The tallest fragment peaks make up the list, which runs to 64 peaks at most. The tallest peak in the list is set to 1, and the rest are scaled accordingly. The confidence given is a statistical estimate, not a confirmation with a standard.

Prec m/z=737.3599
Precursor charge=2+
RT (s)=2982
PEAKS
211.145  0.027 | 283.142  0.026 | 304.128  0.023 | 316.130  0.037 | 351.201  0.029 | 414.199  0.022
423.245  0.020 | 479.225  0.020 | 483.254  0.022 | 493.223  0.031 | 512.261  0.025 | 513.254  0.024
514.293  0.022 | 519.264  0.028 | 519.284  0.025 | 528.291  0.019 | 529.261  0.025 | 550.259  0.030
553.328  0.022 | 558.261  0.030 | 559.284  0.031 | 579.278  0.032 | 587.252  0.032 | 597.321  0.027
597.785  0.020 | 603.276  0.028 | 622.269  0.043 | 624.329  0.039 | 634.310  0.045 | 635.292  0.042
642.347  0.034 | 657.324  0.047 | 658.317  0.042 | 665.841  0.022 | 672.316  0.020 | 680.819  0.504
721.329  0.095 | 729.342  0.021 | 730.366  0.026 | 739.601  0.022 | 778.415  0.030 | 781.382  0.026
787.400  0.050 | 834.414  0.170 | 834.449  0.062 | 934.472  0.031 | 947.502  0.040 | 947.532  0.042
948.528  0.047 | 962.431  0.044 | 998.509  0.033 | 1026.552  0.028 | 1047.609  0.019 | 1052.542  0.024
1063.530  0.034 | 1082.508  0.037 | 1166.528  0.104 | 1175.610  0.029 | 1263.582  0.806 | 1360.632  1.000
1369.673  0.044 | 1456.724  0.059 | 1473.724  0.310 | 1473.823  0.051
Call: LPPGFNDVDALC[Carbamidomethyl]R
Certainty: confident, 99%
Precursor error: -2.0 ppm
Share of listed intensity explained: 60%
Bonds covered: 6 of 12
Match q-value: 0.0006
Residues whose order the peaks leave open: G4-F5, N6-V8, A10-R13
Interpreted peaks: 1360.632 y12, 1263.582 y11, 680.819 y12^2+, 1473.724 precursor, 1166.528 y10, 634.310 y5, 962.431 y8, 519.264 y4, 211.145 b2, 672.316 y12-17^2+

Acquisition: Source species: Homo sapiens. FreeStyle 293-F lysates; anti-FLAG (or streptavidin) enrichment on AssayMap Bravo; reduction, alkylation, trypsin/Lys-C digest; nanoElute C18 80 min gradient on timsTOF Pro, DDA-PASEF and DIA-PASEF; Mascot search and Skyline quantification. The sample: strain: FreeStyle 293-F; material: cells; treatment: glucagon (1-29); dose: 1 µM; time: 10 min. Cleavage enzyme: trypsin.